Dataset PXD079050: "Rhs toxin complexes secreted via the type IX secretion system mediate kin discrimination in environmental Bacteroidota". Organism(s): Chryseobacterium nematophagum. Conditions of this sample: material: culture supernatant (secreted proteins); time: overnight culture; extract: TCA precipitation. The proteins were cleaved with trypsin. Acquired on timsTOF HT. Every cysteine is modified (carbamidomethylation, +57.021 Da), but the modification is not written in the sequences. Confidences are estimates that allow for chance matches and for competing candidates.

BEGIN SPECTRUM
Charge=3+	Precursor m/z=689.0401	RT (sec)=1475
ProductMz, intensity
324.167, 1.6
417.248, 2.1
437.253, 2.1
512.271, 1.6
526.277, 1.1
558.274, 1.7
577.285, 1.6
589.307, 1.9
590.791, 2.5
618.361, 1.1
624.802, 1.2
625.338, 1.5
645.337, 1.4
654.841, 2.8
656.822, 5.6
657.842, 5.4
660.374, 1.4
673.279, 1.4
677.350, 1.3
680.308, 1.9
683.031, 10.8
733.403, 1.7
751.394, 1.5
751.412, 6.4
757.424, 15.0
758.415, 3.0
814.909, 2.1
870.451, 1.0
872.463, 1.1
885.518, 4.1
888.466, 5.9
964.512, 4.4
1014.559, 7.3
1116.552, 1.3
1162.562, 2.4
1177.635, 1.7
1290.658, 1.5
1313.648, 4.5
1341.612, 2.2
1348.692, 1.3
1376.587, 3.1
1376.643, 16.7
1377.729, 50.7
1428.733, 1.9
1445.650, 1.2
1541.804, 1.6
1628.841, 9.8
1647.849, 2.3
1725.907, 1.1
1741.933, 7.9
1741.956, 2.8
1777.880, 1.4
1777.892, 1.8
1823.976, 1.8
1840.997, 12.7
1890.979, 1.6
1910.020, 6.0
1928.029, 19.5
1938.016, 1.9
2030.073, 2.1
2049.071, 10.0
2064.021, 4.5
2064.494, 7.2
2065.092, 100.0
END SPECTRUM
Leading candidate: HSVISLNHYEKPKDELR (high)
Mods: none
Error: +11.2 ppm
Explained intensity: 64%
Bond coverage: 15 of 16
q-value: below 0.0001
Precursor neutral mass: 2064.098 Da
Residues the ladder does not order: K13-D14
Peaks accounted for: 2065.092 is p, 1928.029 is y16, 757.424 is y6, 1840.997 is y15, 683.031 is p-18^3+, 1628.841 is y13, 1741.933 is y14, 1014.559 is y8, 751.412 is b7, 1910.020 is y16-18, 888.466 is b8, 657.842 is y10^2+, 964.512 is y16^2+, 885.518 is y7, 758.415 is b13-18^2+, 654.841 is b11^2+, 590.791 is b10^2+, 1162.562 is b10-18, 437.253 is b4, 417.248 is y3, 1428.733 is y11, 589.307 is y9^2+, 1777.892 is b15, 1823.976 is y15-17, 1177.635 is y9, 733.403 is b7-18, 1890.979 is b16, 1541.804 is y12, 324.167 is b3, 1290.658 is b11-18, 660.374 is y5, 526.277 is b9^2+, 870.451 is b8-18